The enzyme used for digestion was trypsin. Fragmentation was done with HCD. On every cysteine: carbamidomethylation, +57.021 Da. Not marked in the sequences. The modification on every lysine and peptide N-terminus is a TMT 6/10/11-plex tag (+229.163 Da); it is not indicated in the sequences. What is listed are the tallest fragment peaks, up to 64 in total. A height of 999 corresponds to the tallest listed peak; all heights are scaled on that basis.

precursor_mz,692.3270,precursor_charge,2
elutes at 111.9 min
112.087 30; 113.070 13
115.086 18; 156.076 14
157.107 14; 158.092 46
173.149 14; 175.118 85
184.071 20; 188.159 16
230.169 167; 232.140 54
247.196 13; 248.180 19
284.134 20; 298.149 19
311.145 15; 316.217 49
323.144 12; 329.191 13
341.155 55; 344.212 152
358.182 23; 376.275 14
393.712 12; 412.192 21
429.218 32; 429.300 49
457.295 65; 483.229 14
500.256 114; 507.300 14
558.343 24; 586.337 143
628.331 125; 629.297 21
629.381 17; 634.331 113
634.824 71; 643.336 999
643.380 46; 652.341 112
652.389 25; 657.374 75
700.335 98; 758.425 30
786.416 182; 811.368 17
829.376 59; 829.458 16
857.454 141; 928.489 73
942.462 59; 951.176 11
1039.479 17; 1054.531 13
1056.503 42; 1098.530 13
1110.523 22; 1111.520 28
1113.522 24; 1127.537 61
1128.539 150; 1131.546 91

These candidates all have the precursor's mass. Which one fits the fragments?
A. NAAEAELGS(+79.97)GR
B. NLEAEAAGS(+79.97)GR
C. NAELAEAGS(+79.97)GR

NLEAEAAGS(+79.97)GR, candidate B.

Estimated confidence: 0.99
Matched peaks: imm. R-NH3 = 112.087, y1-H2O = 157.107, y1-NH3 = 158.092, y1 = 175.118, tag ion = 230.169, y2 = 232.140, a1 = 316.217, b1 = 344.212, y4-H3PO4 = 358.182, y5-H3PO4 = 429.218, a2 = 429.300, b2 = 457.295, y6-H3PO4 = 500.256, a3 = 558.343, b3 = 586.337, y7-H3PO4 = 629.297, a4 = 629.381, precursor-H3PO4++ = 643.336, b4 = 657.374, y8-H3PO4 = 700.335, a5 = 758.425, b5 = 786.416, y9-H3PO4 = 829.376, a6 = 829.458, b6 = 857.454, b7 = 928.489, y10-H3PO4 = 942.462, b9-H3PO4 = 1054.531